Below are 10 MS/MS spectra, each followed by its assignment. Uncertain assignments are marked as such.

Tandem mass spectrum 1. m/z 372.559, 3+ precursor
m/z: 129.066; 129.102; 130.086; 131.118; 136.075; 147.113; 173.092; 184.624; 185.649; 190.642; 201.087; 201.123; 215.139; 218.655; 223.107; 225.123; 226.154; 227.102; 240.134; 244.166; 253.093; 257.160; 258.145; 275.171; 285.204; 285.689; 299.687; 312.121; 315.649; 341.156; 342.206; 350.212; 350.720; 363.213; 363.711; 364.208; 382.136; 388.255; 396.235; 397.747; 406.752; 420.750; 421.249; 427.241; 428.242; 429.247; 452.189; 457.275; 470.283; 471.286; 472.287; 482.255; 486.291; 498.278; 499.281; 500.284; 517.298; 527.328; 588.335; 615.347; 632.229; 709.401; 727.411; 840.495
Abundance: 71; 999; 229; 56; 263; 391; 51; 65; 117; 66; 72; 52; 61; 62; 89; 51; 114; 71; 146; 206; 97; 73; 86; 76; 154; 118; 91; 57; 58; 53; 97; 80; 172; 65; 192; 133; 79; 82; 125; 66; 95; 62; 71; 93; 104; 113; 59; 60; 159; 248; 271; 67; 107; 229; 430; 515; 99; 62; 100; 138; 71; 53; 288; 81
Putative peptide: RKIEAELQK via the M+1 peak - 99%
PTMs: none | Calculated mass: 1113.6506 Da | Protein: Heterogeneous nuclear ribonucleoprotein U-like protein 1 (LOC113505054, A0A7E5WSU1)
Assigned peaks:
- y(1)-H2O, 129.102
- y(1)-NH3, 130.086
- y(1), 147.113
- b(3)-H2O²⁺, 190.642
- y(2)-H2O, 257.160
- y(2)-NH3, 258.145
- y(2), 275.171
- b(2), 285.204
- b(5)²⁺, 299.687
- b(6)²⁺, 364.208
- y(3), 388.255
- b(7)²⁺, 420.750
- b(7)²⁺ iso1, 421.249
- y(4), 517.298
- b(4), 527.328
- y(5), 588.335
- b(6)-H2O, 709.401
- b(6), 727.411
- b(7), 840.495

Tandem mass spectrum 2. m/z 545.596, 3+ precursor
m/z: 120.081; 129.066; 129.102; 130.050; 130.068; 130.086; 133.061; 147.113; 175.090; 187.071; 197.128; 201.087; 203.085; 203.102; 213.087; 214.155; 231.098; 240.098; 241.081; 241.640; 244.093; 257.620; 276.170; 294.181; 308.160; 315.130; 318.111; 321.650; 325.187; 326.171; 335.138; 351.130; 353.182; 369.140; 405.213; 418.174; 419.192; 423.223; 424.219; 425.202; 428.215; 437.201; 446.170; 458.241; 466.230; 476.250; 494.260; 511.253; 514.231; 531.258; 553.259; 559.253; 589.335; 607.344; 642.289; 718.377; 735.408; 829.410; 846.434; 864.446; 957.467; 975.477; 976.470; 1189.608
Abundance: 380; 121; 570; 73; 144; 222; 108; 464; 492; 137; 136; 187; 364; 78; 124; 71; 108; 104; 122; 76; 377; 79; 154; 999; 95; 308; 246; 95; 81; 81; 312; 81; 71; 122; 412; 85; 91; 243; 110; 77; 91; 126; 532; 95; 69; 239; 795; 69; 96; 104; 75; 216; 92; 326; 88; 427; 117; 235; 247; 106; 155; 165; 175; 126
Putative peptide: MADQLTE[Dehydrated]EQIAEFK - 55%; alternatively MADQLTEE[Dehydrated]QIAEFK - 25%; alternatively MADQLT[Dehydrated]EEQIAEFK - 5%
Positional isomers that this scan does not fully resolve.
Protein: Calmodulin isoform X2 (LOC113505800, A0A7E5WV73)
Assigned peaks for the leading candidate:
- Imm-F, 120.081
- y(1)-H2O, 129.102
- y(1)-NH3, 130.086
- y(1), 147.113
- a(2), 175.090
- internal AD, 187.071
- internal AE, 201.087
- b(2), 203.085
- internal TE[Dehydrated], 213.087
- internal E[Dehydrated]E, 241.081
- internal DQ, 244.093
- y(2)-H2O, 276.170
- y(2), 294.181
- internal LTE[Dehydrated]-H2O, 308.160
- internal ADQ, 315.130
- b(3), 318.111
- internal LTE[Dehydrated], 326.171
- internal E[Dehydrated]EQ-H2O, 351.130
- internal E[Dehydrated]EQ, 369.140
- y(3)-H2O, 405.213
- a(4), 418.174
- y(3), 423.223
- internal ADQL, 428.215
- b(4), 446.170
- y(4)-H2O, 476.250
- y(4), 494.260
- a(5), 531.258
- b(5), 559.253
- y(5)-H2O, 589.335
- y(5), 607.344
- b(6)-H2O, 642.289
- y(6)-NH3, 718.377
- y(6), 735.408
- y(7)-H2O, 846.434
- y(7), 864.446
- y(8)-H2O, 957.467
- y(8), 975.477
- y(10), 1189.608

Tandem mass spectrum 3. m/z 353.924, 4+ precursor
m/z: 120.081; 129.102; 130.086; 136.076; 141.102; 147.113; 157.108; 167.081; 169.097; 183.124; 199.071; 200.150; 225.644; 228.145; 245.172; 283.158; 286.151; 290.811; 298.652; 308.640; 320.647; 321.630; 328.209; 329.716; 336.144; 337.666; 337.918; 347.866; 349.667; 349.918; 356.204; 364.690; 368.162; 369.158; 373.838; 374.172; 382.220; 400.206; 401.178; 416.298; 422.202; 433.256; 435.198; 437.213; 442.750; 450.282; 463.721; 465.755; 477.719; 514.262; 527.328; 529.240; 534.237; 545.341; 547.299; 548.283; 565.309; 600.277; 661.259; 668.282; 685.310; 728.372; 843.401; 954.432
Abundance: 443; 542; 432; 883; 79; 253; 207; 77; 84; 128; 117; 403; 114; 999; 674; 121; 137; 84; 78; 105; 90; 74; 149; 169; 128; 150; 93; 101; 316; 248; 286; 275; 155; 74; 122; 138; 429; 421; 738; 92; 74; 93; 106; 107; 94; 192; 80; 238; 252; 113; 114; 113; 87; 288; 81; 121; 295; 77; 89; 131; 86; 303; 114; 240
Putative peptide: RAQMT[Dehydrated]DYDRFK - 90%
PTMs: dehydration on T5 | Calculated mass: 1411.6667 Da | Protein: Large ribosomal subunit protein eL14 (LOC113496656, A0A7E5VUD1)
Assigned peaks:
- Imm-F, 120.081
- y(1)-H2O, 129.102
- y(1)-NH3, 130.086
- Imm-Y, 136.076
- y(1), 147.113
- internal T[Dehydrated]D, 199.071
- a(2), 200.150
- y(3)²⁺, 225.644
- b(2), 228.145
- y(4)²⁺, 283.158
- a(3), 328.209
- precursor-NH3⁴⁺, 349.667
- precursor-NH3⁴⁺ iso1, 349.918
- b(3), 356.204
- y(5)²⁺, 364.690
- b(9)³⁺, 373.838
- b(9)³⁺ iso1, 374.172
- y(6)²⁺, 422.202
- y(3)-NH3, 433.256
- internal YDR, 435.198
- y(3), 450.282
- y(7)²⁺, 463.721
- y(8)²⁺, 529.240
- y(4)-H2O, 547.299
- y(4)-NH3, 548.283
- y(4), 565.309
- b(6)-NH3, 668.282
- b(6), 685.310
- y(5), 728.372
- y(6), 843.401

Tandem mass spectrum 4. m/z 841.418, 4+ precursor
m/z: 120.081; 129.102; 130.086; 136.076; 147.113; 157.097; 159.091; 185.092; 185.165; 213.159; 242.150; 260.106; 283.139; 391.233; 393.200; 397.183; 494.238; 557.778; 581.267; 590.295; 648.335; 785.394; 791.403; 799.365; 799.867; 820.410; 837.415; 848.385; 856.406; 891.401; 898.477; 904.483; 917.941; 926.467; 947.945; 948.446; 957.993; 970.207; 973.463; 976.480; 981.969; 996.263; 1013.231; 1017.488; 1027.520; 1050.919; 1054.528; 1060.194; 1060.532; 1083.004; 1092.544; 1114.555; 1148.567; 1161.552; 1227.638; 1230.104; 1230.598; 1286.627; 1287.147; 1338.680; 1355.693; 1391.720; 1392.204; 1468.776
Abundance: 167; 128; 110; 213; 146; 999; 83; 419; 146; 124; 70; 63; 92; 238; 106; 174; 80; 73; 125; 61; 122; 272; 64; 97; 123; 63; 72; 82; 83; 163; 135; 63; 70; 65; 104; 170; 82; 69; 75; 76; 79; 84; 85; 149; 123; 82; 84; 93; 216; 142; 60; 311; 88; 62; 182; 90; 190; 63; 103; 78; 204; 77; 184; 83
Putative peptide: SPPGQNPLLYNTDTFNIIQLSEIHQEPFK + a sodium ion in place of a proton (+21.982 Da) (site open) - 90%
Protein: Uncharacterized protein LOC113496134 (LOC113496134, A0A7E5VRY9)
Assigned peaks:
- Imm-F, 120.081
- y(1)-H2O, 129.102
- y(1)-NH3, 130.086
- Imm-Y, 136.076
- y(1), 147.113
- a(2), 157.097
- b(2), 185.092
- internal IQ, 242.150
- internal PGQ, 283.139
- y(3), 391.233
- y(6)²⁺, 393.200
- internal PGQN, 397.183
- internal PPGQN, 494.238
- y(9)²⁺, 557.778
- b(6), 581.267
- y(5), 648.335
- y(6), 785.394
- b(8), 791.403
- y(7), 898.477
- b(9), 904.483
- y(8), 1027.520
- y(27)³⁺, 1060.194
- y(27)³⁺ iso1, 1060.532
- y(28)³⁺, 1092.544
- y(9), 1114.555
- y(19)²⁺, 1148.567
- y(10), 1227.638
- y(20)²⁺, 1230.104
- y(20)²⁺ iso1, 1230.598
- y(21)²⁺, 1286.627
- y(11), 1355.693
- y(12), 1468.776

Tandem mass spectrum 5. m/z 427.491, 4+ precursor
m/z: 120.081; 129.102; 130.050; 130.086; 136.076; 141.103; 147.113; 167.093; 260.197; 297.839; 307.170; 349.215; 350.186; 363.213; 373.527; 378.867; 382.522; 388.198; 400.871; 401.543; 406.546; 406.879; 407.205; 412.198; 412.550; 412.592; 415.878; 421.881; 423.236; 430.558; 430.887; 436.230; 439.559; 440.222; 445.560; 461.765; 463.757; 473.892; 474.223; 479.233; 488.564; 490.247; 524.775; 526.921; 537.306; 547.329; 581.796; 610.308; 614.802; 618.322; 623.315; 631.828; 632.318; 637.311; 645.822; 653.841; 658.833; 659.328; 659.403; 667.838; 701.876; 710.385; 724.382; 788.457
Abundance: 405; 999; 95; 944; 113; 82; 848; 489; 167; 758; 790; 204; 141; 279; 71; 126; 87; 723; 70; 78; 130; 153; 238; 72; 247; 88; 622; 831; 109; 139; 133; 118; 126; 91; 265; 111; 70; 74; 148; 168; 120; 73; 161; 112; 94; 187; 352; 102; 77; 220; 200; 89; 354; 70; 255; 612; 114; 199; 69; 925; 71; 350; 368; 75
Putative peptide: RGLRNQH[Carbamidomethyl]ENTALLK - 55%; alternatively RGLRNQHE[Carbamidomethyl]NTALLK - 10%; alternatively [Carbamidomethyl]-RGLRNQHENTALLK - 5%
Positional isomers that this scan does not fully resolve.
Assigned peaks for the leading candidate:
- y(1)-H2O, 129.102
- y(1)-NH3, 130.086
- y(1), 147.113
- y(2), 260.197
- b(7)³⁺, 307.170
- b(8)³⁺, 350.186
- b(6)²⁺, 363.213
- b(9)³⁺, 388.198
- b(10)³⁺, 421.881
- precursor-NH3⁴⁺, 423.236
- b(11)³⁺, 445.560
- b(8)²⁺, 524.775
- b(9)²⁺, 581.796
- b(10)-H2O²⁺, 623.315
- b(10)²⁺, 632.318
- b(11)-H2O²⁺, 658.833
- b(11)-NH3²⁺, 659.328
- y(6), 659.403
- b(11)²⁺, 667.838
- b(12)²⁺, 724.382
- y(7), 788.457

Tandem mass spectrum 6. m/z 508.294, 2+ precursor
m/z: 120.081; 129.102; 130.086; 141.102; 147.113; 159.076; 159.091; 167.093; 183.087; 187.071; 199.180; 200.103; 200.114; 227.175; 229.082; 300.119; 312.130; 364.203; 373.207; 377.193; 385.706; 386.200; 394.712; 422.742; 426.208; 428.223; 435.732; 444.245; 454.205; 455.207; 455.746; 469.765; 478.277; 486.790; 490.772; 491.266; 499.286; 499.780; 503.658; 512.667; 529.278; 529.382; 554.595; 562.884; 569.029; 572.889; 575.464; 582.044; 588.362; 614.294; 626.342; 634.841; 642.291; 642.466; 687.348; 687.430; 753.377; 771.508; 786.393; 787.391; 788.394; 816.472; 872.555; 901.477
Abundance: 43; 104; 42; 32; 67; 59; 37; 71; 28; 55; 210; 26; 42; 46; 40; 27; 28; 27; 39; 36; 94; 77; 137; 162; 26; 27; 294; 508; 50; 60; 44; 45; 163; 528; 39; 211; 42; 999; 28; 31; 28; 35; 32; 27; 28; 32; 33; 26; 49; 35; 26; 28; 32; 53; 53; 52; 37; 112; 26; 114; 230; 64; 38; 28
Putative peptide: [Carbamyl]-REVWRVK - 70%
Assigned peaks:
- y(1)-H2O, 129.102
- y(1)-NH3, 130.086
- y(1), 147.113
- Imm-W, 159.091
- b(1), 200.114
- b(2)-NH3, 312.130
- b(5)-NH3²⁺, 377.193
- b(5)²⁺, 385.706
- b(3), 428.223
- precursor-H2O²⁺, 499.286
- precursor-NH3²⁺, 499.780
- y(4), 588.362
- y(5), 687.430
- b(5)-NH3, 753.377
- y(6), 816.472

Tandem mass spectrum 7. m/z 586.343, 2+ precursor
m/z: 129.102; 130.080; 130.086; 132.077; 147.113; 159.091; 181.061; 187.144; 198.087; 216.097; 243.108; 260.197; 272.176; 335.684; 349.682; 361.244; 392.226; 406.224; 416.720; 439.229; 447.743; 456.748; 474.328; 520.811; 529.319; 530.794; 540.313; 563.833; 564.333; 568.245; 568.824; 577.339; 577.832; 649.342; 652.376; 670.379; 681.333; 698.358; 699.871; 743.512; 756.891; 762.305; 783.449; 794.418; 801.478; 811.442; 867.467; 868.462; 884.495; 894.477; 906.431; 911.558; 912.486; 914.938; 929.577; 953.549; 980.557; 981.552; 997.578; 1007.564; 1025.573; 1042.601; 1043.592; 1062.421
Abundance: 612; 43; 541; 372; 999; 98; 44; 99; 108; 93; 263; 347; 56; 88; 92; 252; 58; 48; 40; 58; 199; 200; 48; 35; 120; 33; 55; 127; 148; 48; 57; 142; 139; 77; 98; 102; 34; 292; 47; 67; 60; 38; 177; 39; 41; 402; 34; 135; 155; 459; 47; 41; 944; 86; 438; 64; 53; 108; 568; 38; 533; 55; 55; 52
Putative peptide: [Carbamidomethyl]-GQGERIITIK - 85%
PTMs: carbamidomethylation on the N-terminus | Calculated mass: 1170.6721 Da | Protein: Ankyrin repeat domain-containing protein 17 isoform X1 (LOC113496677, A0A7E5VUF2)
Assigned peaks:
- y(1)-H2O, 129.102
- y(1)-NH3, 130.086
- y(1), 147.113
- b(2), 243.108
- y(2), 260.197
- b(6)²⁺, 349.682
- y(3), 361.244
- b(7)²⁺, 406.224
- b(8)-H2O²⁺, 447.743
- b(8)²⁺, 456.748
- y(4), 474.328
- y(9)-NH3²⁺, 520.811
- y(9)²⁺, 529.319
- b(5)-NH3, 568.245
- precursor-H2O²⁺, 577.339
- precursor-NH3²⁺, 577.832
- b(6)-NH3, 681.333
- b(6), 698.358
- y(6), 743.512
- a(7), 783.449
- b(7)-NH3, 794.418
- b(7), 811.442
- a(8), 884.495
- b(8)-H2O, 894.477
- y(8)-H2O, 911.558
- b(8), 912.486
- y(8), 929.577
- a(9), 997.578
- b(9)-H2O, 1007.564
- b(9), 1025.573

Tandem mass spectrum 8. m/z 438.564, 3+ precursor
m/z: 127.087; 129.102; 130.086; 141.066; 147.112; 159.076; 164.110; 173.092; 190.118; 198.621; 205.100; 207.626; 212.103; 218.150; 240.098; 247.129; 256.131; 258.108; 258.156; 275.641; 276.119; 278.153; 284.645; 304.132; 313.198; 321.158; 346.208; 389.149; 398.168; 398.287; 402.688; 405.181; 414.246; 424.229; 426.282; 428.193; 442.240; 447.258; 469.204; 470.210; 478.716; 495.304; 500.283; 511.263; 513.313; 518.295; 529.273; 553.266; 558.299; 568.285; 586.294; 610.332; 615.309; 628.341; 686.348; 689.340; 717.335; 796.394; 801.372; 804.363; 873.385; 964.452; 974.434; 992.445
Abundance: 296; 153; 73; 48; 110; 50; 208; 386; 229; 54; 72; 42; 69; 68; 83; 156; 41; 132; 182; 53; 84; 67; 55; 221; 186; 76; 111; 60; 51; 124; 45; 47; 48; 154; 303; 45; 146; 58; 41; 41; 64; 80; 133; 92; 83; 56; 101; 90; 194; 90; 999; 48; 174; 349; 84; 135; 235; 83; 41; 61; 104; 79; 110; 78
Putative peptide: RVGLSDAD[Dehydrated]ATGAAK - 90%
PTMs: dehydration on D8 | Calculated mass: 1312.6735 Da | Protein: Ubiquitin-like protein 4A (LOC113502275, A0A7E5WFU9)
Assigned peaks:
- y(1)-H2O, 129.102
- y(1)-NH3, 130.086
- y(1), 147.112
- y(2), 218.150
- internal AD[Dehydrated]A, 240.098
- b(3), 313.198
- y(4), 346.208
- a(4), 398.287
- b(4), 426.282
- y(5), 447.258
- b(5)-H2O, 495.304
- y(6)-H2O, 500.283
- b(5), 513.313
- y(6), 518.295
- b(6)-H2O, 610.332
- y(7), 615.309
- b(6), 628.341
- y(8), 686.348
- b(8), 796.394
- y(9), 801.372

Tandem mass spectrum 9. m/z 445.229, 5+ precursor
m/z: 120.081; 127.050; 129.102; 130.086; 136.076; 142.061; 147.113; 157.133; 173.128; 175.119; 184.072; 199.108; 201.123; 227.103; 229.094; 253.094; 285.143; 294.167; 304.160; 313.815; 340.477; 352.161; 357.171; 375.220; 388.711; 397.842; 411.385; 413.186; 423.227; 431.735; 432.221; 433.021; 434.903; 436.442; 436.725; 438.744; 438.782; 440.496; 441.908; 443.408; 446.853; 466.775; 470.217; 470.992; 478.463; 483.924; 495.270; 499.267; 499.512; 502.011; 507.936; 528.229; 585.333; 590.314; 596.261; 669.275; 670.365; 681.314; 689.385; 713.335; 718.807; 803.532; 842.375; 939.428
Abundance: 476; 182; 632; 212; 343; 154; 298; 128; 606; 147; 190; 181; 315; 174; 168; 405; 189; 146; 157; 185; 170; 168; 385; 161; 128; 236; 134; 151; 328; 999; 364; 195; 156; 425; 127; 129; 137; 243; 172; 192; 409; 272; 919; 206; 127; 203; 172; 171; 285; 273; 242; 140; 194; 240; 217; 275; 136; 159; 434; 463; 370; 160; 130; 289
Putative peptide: [Carbamidomethyl]-GNLIRHLAVHDPESGHQER - 70%
Assigned peaks:
- y(1), 175.119
- b(2), 229.094
- y(4)²⁺, 285.143
- y(2), 304.160
- y(8)³⁺, 313.815
- y(9)³⁺, 352.161
- y(6)²⁺, 357.171
- y(10)³⁺, 397.842
- y(3), 432.221
- b(8)²⁺, 466.775
- y(8)²⁺, 470.217
- y(10)²⁺, 596.261
- y(12)²⁺, 681.314
- y(6), 713.335
- y(7), 842.375
- y(8), 939.428

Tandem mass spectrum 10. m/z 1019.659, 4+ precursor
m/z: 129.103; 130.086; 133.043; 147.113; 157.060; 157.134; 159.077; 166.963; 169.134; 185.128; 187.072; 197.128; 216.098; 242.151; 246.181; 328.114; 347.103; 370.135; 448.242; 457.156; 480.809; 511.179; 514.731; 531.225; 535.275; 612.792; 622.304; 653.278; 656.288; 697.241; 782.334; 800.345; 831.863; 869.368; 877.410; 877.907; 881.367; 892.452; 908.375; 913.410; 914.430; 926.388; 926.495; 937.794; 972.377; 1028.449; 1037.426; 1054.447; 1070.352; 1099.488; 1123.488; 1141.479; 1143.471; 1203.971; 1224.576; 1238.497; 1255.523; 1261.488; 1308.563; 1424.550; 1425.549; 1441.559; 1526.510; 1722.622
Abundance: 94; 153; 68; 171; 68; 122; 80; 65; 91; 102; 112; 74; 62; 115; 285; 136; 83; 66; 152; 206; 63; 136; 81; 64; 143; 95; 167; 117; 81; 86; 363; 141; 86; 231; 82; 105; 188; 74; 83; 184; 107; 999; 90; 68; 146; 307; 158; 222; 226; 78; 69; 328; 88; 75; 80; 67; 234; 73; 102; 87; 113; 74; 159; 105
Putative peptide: ALGEC[Carbamidomethyl]S[Phospho]EGGEPDDEPVPKEEGDSGIDANSQGSC[Carbamidomethyl]SSSDVK - 90%
PTMs: carbamidomethylation on C5, phosphorylation on S6 and carbamidomethylation on C33 | Calculated mass: 4074.6104 Da | Protein: Ankyrin repeat domain-containing protein 17 isoform X1 (LOC113496677, A0A7E5VUF2)
Assigned peaks:
- y(1)-H2O, 129.103
- y(1)-NH3, 130.086
- Imm-C(cam), 133.043
- y(1), 147.113
- a(2), 157.134
- internal GE-CO, 159.077
- internal PV-CO, 169.134
- b(2), 185.128
- internal GE, 187.072
- internal PV, 197.128
- internal SQ, 216.098
- b(3), 242.151
- y(2), 246.181
- internal PDD, 328.114
- internal GEC[Carbamidomethyl], 347.103
- y(4), 448.242
- internal EPDD, 457.156
- b(5), 531.225
- y(5), 535.275
- y(6), 622.304
- internal PDDEPV, 653.278
- internal PKEEGD, 656.288
- y(7), 782.334
- y(8), 869.368
- y(9)-H2O, 908.375
- y(9), 926.388
- b(10)-H3PO4, 972.377
- y(10)-NH3, 1037.426
- y(10), 1054.447
- b(10), 1070.352
- y(11), 1141.479
- y(12)-NH3, 1238.497
- y(12), 1255.523
- b(24)²⁺, 1261.488
- y(13)-H2O, 1308.563
- y(14)-NH3, 1424.550
- y(14)-NH3 iso1, 1425.549
- b(14), 1526.510
- b(16), 1722.622

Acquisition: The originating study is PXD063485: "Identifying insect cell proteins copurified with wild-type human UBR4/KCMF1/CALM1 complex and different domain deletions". The sample is from Trichoplusia ni. Conditions of this sample: strain: High Five cells; material: purified recombinant human UBR4/KCMF1/CALM1 complex with copurified insect proteins; extract: HisTrap affinity and size-exclusion purification. Proteins were digested with trypsin. Fragment spectra were generated by HCD and measured on Orbitrap Exploris 480.